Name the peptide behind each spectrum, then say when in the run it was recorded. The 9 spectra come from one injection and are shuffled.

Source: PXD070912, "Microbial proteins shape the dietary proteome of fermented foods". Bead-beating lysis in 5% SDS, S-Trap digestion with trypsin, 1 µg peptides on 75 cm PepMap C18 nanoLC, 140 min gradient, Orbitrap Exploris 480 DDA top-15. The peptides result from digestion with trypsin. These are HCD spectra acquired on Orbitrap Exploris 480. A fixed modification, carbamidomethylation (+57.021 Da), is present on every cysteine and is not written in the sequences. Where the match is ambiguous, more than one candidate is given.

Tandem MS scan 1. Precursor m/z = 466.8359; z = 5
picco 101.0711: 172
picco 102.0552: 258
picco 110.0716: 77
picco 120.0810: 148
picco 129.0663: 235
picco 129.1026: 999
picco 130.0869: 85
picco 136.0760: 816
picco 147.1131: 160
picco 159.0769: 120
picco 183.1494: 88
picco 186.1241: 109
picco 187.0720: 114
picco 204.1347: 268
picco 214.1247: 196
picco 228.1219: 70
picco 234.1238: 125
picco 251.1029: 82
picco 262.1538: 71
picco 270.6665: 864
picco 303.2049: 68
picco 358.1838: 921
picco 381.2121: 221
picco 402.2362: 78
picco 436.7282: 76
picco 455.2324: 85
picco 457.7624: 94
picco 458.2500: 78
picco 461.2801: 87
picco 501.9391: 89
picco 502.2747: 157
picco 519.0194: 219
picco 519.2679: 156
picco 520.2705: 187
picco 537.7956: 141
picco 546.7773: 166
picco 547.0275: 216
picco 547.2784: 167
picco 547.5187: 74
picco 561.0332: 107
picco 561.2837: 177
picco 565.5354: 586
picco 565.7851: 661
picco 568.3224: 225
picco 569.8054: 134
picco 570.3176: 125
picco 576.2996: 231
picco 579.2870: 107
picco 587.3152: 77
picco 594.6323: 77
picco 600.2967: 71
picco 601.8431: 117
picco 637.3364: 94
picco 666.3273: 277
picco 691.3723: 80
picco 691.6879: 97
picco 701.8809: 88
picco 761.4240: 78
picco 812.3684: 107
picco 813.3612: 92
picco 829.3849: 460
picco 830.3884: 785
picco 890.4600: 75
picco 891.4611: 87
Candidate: AGEYKDYTAEKAIEGKDSAVGK
Posterior probability: 0.99
Explained peaks:
m/z 101.0711: a2
m/z 102.0552: Imm-E
m/z 129.0663: b2
m/z 129.1026: y1-H2O
m/z 130.0869: y1-NH3
m/z 136.0760: Imm-Y
m/z 147.1131: y1
m/z 186.1241: y2-H2O
m/z 204.1347: y2
m/z 303.2049: y3
m/z 381.2121: y8++
m/z 436.7282: y9-H2O++
m/z 501.9391: y15+++
m/z 502.2747: y10++
m/z 537.7956: y11++
m/z 576.2996: y6
m/z 594.6323: y17+++
m/z 601.8431: y12++
m/z 637.3364: y18+++
m/z 691.6879: y19+++
m/z 701.8809: y14++
m/z 761.4240: y8
m/z 890.4600: y9
m/z 891.4611: y17++
Apparently also in the isolation window: SRNPIYSNNFGK [z=3] - b3 358.1838, b5 568.3224, y5 579.2870, y7 829.3849
RT (min): 42.1

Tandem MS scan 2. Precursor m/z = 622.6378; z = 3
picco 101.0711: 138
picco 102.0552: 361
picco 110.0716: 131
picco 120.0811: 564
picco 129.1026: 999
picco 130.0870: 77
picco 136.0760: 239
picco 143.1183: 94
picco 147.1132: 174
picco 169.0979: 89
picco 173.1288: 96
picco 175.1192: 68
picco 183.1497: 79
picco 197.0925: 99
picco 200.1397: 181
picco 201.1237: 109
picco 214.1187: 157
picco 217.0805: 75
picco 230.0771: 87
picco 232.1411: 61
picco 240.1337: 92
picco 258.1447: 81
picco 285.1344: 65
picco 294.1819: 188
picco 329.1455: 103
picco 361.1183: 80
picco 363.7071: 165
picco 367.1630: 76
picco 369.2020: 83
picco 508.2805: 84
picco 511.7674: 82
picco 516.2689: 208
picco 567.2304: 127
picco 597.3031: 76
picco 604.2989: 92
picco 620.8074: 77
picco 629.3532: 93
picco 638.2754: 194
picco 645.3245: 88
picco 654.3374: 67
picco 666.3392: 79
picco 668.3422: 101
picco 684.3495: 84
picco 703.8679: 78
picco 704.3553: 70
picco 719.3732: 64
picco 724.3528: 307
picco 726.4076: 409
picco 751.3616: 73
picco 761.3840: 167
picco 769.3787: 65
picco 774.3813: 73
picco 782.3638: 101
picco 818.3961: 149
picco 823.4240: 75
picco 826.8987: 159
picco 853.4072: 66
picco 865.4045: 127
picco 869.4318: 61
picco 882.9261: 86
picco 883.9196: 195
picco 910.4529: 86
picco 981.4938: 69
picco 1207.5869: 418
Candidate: VNDMAKPEASVTDVDFK
Posterior probability: 0.99
Explained peaks:
m/z 102.0552: Imm-E
m/z 120.0811: Imm-F
m/z 129.1026: y1-H2O
m/z 130.0870: y1-NH3
m/z 147.1132: y1
m/z 197.0925: b2-NH3
m/z 214.1187: b2
m/z 240.1337: internal ASV-H2O
m/z 258.1447: internal ASV
m/z 294.1819: y2
m/z 329.1455: b3
m/z 361.1183: internal NDM
m/z 508.2805: y4
m/z 604.2989: y11++
m/z 668.3422: y12++
m/z 703.8679: y13++
m/z 724.3528: y6
m/z 769.3787: y14++
m/z 818.3961: y15-NH3++
m/z 823.4240: y7
m/z 826.8987: y15++
m/z 883.9196: y16++
m/z 910.4529: y8
m/z 981.4938: y9
m/z 1207.5869: y11
RT (min): 58.2

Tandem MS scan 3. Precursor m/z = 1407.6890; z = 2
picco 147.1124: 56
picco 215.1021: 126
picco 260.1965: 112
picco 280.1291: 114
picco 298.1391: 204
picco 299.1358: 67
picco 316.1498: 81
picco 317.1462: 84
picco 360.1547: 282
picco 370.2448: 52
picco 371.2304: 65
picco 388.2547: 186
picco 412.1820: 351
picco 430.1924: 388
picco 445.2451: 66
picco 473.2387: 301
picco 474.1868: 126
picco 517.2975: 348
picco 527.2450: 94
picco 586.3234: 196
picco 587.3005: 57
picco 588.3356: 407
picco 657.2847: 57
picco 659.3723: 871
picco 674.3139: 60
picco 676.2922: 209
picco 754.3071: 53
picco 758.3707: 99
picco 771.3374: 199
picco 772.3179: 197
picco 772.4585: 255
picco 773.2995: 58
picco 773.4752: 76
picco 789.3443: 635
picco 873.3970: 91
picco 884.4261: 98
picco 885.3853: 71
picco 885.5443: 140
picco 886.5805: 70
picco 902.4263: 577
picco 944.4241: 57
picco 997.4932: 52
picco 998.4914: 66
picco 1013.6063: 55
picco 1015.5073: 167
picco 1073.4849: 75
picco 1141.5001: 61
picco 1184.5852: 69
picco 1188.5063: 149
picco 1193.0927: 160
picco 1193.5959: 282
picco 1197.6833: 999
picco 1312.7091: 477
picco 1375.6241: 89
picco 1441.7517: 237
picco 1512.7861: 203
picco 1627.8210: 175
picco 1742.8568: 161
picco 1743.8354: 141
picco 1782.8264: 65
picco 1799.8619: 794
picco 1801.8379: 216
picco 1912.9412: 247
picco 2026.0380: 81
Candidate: [Acetyl]-ATTNPFDLLGDDAEDPSQLIAAEQLK
Posterior probability: 0.99
Explained peaks:
m/z 147.1124: y1
m/z 215.1021: b2
m/z 260.1965: y2
m/z 298.1391: b3-H2O
m/z 299.1358: internal TTN-H2O
m/z 316.1498: b3
m/z 317.1462: internal TTN
m/z 360.1547: internal PFD
m/z 370.2448: y3-H2O
m/z 371.2304: y3-NH3
m/z 388.2547: y3
m/z 412.1820: b4-H2O
m/z 430.1924: b4
m/z 473.2387: internal PFDL
m/z 517.2975: y4
m/z 527.2450: b5
m/z 586.3234: internal PFDLL
m/z 588.3356: y5
m/z 657.2847: b6-NH3
m/z 659.3723: y6
m/z 674.3139: b6
m/z 771.3374: b7-H2O
m/z 772.3179: b7-NH3
m/z 772.4585: y7
m/z 789.3443: b7
m/z 885.5443: y8
m/z 902.4263: b8
m/z 997.4932: b9-H2O
m/z 1013.6063: y9
m/z 1015.5073: b9
m/z 1184.5852: y22-NH3++
m/z 1193.0927: y22++
m/z 1193.5959: y22++ iso1
m/z 1197.6833: y11
m/z 1312.7091: y12
m/z 1441.7517: y13
m/z 1512.7861: y14
m/z 1627.8210: y15
m/z 1742.8568: y16
m/z 1782.8264: y17-NH3
m/z 1799.8619: y17
m/z 1912.9412: y18
m/z 2026.0380: y19
RT (min): 123.4

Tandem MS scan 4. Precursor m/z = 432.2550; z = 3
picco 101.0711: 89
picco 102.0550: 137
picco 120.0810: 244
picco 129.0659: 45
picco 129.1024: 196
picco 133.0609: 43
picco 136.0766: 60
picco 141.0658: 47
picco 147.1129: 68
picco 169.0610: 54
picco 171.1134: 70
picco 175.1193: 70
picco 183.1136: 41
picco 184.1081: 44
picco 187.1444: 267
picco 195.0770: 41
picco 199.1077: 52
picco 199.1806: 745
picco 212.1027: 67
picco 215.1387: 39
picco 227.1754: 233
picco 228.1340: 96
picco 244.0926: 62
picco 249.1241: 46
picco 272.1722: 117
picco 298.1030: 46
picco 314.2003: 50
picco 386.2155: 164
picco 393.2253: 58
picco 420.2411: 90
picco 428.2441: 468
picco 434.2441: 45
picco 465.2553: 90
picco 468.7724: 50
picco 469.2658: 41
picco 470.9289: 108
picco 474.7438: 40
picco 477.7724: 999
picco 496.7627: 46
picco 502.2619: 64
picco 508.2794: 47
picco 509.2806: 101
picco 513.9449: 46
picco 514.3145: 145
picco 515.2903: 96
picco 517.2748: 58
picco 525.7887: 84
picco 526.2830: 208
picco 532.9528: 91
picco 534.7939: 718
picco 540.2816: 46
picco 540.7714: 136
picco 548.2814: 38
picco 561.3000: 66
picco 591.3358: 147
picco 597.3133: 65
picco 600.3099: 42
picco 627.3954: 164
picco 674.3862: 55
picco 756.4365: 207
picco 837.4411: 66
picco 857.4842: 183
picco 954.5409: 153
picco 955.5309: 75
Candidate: LLNPTELKNPR
Posterior probability: 0.99
Explained peaks:
m/z 102.0550: Imm-E
m/z 171.1134: internal PT-CO
m/z 175.1193: y1
m/z 184.1081: internal NP-CO
m/z 199.1077: internal PT
m/z 199.1806: a2
m/z 212.1027: internal NP
m/z 227.1754: b2
m/z 228.1340: internal LN
m/z 272.1722: y2
m/z 314.2003: y5++
m/z 386.2155: y3
m/z 420.2411: y7-H2O++
m/z 477.7724: y8++
m/z 514.3145: y4
m/z 525.7887: y9-H2O++
m/z 526.2830: y9-NH3++
m/z 534.7939: y9++
m/z 591.3358: y10++
m/z 627.3954: y5
m/z 756.4365: y6
m/z 857.4842: y7
m/z 954.5409: y8
RT (min): 48.9

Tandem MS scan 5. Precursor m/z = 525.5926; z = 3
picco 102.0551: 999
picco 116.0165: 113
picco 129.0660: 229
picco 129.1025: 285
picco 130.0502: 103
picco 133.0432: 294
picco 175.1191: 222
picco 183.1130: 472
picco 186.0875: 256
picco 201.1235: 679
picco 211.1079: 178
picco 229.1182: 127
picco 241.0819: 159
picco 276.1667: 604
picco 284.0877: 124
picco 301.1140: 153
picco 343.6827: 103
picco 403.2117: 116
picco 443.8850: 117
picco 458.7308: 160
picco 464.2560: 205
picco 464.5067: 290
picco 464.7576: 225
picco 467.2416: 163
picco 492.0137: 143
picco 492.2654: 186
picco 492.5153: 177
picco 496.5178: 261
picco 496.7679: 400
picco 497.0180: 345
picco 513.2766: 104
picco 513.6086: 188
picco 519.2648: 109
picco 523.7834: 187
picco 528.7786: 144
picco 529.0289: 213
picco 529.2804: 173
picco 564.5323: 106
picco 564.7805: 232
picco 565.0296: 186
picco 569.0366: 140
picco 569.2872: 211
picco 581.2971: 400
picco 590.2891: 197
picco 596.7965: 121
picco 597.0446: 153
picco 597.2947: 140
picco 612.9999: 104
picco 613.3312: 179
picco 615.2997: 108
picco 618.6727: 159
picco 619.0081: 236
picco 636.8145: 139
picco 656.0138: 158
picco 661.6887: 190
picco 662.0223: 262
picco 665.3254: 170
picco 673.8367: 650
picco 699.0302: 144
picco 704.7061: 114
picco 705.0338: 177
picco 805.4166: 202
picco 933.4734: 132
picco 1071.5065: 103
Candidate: EVGQDIQSKAQDTR
Posterior probability: 0.90
Explained peaks:
m/z 102.0551: a1
m/z 175.1191: y1
m/z 201.1235: a2
m/z 211.1079: b2-H2O
m/z 229.1182: b2
m/z 276.1667: y2
m/z 301.1140: internal GQD
m/z 403.2117: y7++
m/z 458.7308: y8-NH3++
m/z 467.2416: y8++
m/z 523.7834: y9++
m/z 581.2971: y10++
m/z 590.2891: y5
m/z 636.8145: y11-NH3++
m/z 665.3254: y12-NH3++
m/z 673.8367: y12++
m/z 805.4166: y7
m/z 933.4734: y8
RT (min): 36.8

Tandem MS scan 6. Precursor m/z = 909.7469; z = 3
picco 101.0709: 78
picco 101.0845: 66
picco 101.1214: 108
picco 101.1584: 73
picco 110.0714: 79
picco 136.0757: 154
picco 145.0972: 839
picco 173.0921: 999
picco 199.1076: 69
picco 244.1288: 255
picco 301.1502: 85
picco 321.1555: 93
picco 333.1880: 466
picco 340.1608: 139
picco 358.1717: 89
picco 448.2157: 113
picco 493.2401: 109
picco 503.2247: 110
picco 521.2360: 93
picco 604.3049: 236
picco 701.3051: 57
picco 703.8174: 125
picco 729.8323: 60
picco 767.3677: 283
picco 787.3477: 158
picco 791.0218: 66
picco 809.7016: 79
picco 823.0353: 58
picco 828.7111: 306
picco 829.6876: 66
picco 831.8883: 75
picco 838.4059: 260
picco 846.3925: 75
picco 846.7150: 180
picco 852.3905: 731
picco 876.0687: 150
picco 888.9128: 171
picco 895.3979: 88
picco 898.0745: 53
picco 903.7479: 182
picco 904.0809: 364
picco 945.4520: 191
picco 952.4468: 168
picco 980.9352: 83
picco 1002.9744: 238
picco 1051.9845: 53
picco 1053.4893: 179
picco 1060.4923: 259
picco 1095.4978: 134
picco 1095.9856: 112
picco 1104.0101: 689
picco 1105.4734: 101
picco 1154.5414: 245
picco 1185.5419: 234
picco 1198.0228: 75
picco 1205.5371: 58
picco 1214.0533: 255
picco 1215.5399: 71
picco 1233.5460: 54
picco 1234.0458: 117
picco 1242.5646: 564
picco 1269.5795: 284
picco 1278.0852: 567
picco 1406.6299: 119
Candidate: TAAGGYSDDINKQHDTTNAYGVDTGR
Posterior probability: 0.99
Explained peaks:
m/z 101.0709: Imm-Q
m/z 110.0714: Imm-H
m/z 136.0757: Imm-Y
m/z 145.0972: a2
m/z 173.0921: b2
m/z 244.1288: b3
m/z 301.1502: b4
m/z 333.1880: y3
m/z 340.1608: b5-H2O
m/z 358.1717: b5
m/z 448.2157: y4
m/z 493.2401: a6
m/z 503.2247: b6-H2O
m/z 521.2360: b6
m/z 604.3049: y6
m/z 703.8174: y13++
m/z 729.8323: b14++
m/z 767.3677: y7
m/z 787.3477: b15++
m/z 828.7111: y23+++
m/z 831.8883: y15++
m/z 838.4059: y8
m/z 852.3905: y24+++
m/z 876.0687: y25+++
m/z 888.9128: y16++
m/z 903.7479: precursor-H2O+++
m/z 904.0809: precursor-NH3+++
m/z 945.4520: y17++
m/z 952.4468: y9
m/z 980.9352: b19++
m/z 1002.9744: y18++
m/z 1051.9845: y19-NH3++
m/z 1053.4893: y10
m/z 1060.4923: y19++
m/z 1095.4978: y20-NH3++
m/z 1104.0101: y20++
m/z 1154.5414: y11
m/z 1185.5419: y21++
m/z 1198.0228: b23++
m/z 1205.5371: y22-NH3++
m/z 1214.0533: y22++
m/z 1233.5460: y23-H2O++
m/z 1234.0458: y23-NH3++
m/z 1242.5646: y23++
m/z 1269.5795: y12
m/z 1278.0852: y24++
m/z 1406.6299: y13
RT (min): 45.5

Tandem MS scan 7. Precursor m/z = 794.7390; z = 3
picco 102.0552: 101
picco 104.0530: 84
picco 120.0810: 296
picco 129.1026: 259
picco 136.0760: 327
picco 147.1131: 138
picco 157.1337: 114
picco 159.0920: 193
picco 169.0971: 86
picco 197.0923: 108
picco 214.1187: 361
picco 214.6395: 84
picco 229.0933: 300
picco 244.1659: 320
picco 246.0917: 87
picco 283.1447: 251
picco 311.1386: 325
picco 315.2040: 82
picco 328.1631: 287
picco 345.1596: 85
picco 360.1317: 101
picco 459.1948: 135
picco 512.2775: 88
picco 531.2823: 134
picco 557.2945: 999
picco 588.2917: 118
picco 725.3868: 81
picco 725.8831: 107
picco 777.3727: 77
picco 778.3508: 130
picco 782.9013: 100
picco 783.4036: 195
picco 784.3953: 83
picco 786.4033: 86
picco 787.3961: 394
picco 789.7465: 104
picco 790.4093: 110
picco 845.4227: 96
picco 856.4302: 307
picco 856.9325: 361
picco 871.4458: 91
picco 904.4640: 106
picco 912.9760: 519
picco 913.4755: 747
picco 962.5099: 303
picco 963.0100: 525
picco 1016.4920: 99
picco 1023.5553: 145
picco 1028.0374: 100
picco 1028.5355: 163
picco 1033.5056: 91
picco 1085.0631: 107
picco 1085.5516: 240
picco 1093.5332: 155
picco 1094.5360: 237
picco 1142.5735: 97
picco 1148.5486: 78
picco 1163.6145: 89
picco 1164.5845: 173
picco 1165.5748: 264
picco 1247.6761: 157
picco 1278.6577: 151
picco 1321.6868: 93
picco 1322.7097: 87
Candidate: VNNMVLFDQGTYDKLLSEAPK
Posterior probability: 0.99
Explained peaks:
m/z 102.0552: Imm-E
m/z 104.0530: Imm-M
m/z 120.0810: Imm-F
m/z 129.1026: y1-H2O
m/z 136.0760: Imm-Y
m/z 147.1131: y1
m/z 197.0923: b2-NH3
m/z 214.1187: b2
m/z 244.1659: y2
m/z 311.1386: b3-NH3
m/z 315.2040: y3
m/z 328.1631: b3
m/z 345.1596: internal NMV
m/z 459.1948: b4
m/z 531.2823: y5
m/z 725.3868: y13++
m/z 725.8831: y13++ iso1
m/z 782.9013: y14++
m/z 856.4302: y15++
m/z 856.9325: y15++ iso1
m/z 904.4640: y16-NH3++
m/z 912.9760: y16++
m/z 913.4755: y16++ iso1
m/z 962.5099: y17++
m/z 963.0100: y17++ iso1
m/z 1028.0374: y18++
m/z 1028.5355: y18++ iso1
m/z 1085.0631: y19++
m/z 1163.6145: y10
m/z 1247.6761: y11-NH3
m/z 1321.6868: y12
RT (min): 92.2

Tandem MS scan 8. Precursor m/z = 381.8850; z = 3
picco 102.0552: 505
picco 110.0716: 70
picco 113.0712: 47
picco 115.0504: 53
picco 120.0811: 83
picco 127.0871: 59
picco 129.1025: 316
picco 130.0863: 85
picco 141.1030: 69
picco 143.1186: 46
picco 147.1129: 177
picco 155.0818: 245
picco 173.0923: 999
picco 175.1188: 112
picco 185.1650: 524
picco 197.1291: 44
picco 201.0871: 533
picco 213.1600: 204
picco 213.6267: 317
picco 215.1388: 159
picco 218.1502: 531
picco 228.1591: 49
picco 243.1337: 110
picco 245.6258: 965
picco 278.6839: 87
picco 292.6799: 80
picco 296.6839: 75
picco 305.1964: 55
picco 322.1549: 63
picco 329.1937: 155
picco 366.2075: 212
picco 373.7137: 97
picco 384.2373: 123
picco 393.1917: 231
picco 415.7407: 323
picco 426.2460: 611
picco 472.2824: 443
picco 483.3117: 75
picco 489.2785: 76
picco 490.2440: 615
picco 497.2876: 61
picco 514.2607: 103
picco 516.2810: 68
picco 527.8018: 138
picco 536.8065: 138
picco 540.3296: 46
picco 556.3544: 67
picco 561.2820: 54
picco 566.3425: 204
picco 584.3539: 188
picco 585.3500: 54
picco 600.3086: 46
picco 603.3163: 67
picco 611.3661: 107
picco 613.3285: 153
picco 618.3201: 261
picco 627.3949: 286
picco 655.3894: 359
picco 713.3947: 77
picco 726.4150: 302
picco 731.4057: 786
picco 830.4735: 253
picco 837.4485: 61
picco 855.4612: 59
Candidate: AELVLERDAK
Posterior probability: 0.99
Explained peaks:
m/z 102.0552: Imm-E
m/z 129.1025: y1-H2O
m/z 130.0863: y1-NH3
m/z 147.1129: y1
m/z 173.0923: a2
m/z 201.0871: b2
m/z 218.1502: y2
m/z 366.2075: y6++
m/z 415.7407: y7++
m/z 472.2824: y8++
m/z 489.2785: y4
m/z 514.2607: internal LERD
m/z 527.8018: y9-H2O++
m/z 536.8065: y9++
m/z 600.3086: y5-H2O
m/z 618.3201: y5
m/z 713.3947: y6-H2O
m/z 731.4057: y6
m/z 830.4735: y7
Apparently also in the isolation window: GGLRVTAPAM[Oxidation]R [z=3] - b2 115.0504, y1 175.1188, y2 322.1549, b4 384.2373, y3 393.1917, y4 490.2440, y5 561.2820, b6 584.3539, b7 655.3894
RT (min): 42.2

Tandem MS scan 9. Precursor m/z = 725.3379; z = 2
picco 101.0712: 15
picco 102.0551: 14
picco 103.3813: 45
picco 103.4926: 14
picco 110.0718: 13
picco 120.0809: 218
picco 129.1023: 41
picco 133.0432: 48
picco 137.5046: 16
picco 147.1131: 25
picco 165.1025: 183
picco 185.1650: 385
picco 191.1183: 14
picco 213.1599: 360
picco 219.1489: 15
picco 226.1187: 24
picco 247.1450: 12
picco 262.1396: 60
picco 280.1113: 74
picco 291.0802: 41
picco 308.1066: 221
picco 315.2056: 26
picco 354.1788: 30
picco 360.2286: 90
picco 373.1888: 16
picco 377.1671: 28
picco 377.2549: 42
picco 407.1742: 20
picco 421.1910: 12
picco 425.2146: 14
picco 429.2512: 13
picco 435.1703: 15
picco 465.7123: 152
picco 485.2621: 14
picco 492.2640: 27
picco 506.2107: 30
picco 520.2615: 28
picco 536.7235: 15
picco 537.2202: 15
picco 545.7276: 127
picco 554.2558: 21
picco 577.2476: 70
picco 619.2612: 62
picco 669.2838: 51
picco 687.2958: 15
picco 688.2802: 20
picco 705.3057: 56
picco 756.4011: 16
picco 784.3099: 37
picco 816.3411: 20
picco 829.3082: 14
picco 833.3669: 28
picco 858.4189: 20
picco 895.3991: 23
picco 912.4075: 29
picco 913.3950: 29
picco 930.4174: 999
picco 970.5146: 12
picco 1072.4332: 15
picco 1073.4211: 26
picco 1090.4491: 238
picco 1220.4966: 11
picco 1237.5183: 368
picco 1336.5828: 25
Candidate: LVFCPQQAEDDK
Posterior probability: 0.99
Explained peaks:
m/z 101.0712: Imm-Q
m/z 102.0551: Imm-E
m/z 120.0809: Imm-F
m/z 129.1023: y1-H2O
m/z 133.0432: Imm-C(cam)
m/z 147.1131: y1
m/z 185.1650: a2
m/z 213.1599: b2
m/z 219.1489: internal VF-CO
m/z 226.1187: internal PQ
m/z 247.1450: internal VF
m/z 262.1396: y2
m/z 280.1113: internal FC-CO
m/z 308.1066: internal FC
m/z 354.1788: internal PQQ
m/z 360.2286: b3
m/z 377.1671: y3
m/z 407.1742: internal VFC
m/z 425.2146: internal PQQA
m/z 465.7123: y8++
m/z 492.2640: a4
m/z 506.2107: y4
m/z 520.2615: b4
m/z 536.7235: y9-H2O++
m/z 537.2202: y9-NH3++
m/z 545.7276: y9++
m/z 554.2558: internal PQQAE
m/z 577.2476: y5
m/z 619.2612: y10++
m/z 669.2838: internal PQQAED
m/z 687.2958: y6-H2O
m/z 688.2802: y6-NH3
m/z 705.3057: y6
m/z 816.3411: y7-NH3
m/z 833.3669: y7
m/z 912.4075: y8-H2O
m/z 913.3950: y8-NH3
m/z 930.4174: y8
m/z 1072.4332: y9-H2O
m/z 1073.4211: y9-NH3
m/z 1090.4491: y9
m/z 1220.4966: y10-NH3
m/z 1237.5183: y10
m/z 1336.5828: y11
RT (min): 56.9